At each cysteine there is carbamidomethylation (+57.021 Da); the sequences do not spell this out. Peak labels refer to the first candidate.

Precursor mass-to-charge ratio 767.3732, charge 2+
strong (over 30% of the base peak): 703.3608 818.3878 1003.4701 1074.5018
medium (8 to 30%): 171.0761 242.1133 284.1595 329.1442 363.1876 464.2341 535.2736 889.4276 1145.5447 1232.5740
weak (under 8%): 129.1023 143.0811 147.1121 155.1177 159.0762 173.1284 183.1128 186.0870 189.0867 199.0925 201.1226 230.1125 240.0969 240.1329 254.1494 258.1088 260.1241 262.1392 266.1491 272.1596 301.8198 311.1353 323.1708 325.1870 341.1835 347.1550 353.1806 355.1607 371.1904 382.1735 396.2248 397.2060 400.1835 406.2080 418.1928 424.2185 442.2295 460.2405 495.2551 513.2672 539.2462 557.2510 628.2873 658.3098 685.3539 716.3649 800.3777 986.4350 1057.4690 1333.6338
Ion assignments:
129.1023	y1-18
143.0811	int. AA
147.1121	y1
159.0762	int. SA
171.0761	int. ST-18
173.1284	a2
183.1128	b2-18
186.0870	int. AN
189.0867	int. ST
201.1226	b2
230.1125	int. SAA
240.1329	int. PAA
242.1133	int. TSA-18
260.1241	int. TSA
262.1392	y2
284.1595	b3-18
341.1835	int. PAAT
347.1550	int. STSA
355.1607	int. ADPA
363.1876	y3
371.1904	b4-18
442.2295	b5-18
460.2405	b5
464.2341	y4
513.2672	b6-18
535.2736	y5
628.2873	b7-17
658.3098	y14-18^2
685.3539	y7-18
703.3608	y7
716.3649	b8
800.3777	y8-18
818.3878	y8
889.4276	y9
986.4350	y10-17
1003.4701	y10
1057.4690	y11-17
1074.5018	y11
1145.5447	y12
1232.5740	y13
1333.6338	y14
ID: LSTSAANADPAATTDK
Probability: 99%
PTMs: none
Calculated monoisotopic mass: 1532.7318 Da
Precursor error: +0.0 ppm
Share of listed intensity explained: 84%
Backbone bonds with an ion: 13 of 15
Organism: Sordaria macrospora
Precursor neutral mass: 1532.732 Da

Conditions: The sample originates from Sordaria macrospora. Protein cleavage by trypsin.